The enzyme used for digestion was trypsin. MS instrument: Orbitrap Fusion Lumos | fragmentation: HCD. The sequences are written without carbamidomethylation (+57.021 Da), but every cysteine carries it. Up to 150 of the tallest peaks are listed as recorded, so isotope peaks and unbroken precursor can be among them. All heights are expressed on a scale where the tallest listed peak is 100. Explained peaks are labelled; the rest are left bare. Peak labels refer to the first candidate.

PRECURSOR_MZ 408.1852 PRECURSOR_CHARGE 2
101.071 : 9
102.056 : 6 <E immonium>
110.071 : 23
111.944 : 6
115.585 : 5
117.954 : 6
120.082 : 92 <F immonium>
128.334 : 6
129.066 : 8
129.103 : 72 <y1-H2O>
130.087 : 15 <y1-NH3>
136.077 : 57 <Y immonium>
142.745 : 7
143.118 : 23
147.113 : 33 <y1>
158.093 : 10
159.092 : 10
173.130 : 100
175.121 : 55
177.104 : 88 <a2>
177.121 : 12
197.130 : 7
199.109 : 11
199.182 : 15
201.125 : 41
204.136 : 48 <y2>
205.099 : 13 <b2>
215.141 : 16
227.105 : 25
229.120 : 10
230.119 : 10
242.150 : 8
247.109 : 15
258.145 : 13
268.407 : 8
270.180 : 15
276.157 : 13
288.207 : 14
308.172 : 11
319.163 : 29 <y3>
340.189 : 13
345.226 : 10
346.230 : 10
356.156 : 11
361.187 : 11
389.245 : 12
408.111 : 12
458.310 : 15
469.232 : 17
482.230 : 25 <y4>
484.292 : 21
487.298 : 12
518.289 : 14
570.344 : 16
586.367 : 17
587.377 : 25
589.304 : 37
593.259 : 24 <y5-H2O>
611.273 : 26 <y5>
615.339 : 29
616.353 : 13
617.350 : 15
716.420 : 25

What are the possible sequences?
GFEYDGK
Chance of being right: 99%

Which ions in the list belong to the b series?
b2.

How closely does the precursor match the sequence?
Error in ppm: +7.5 (calculated m/z 408.1821).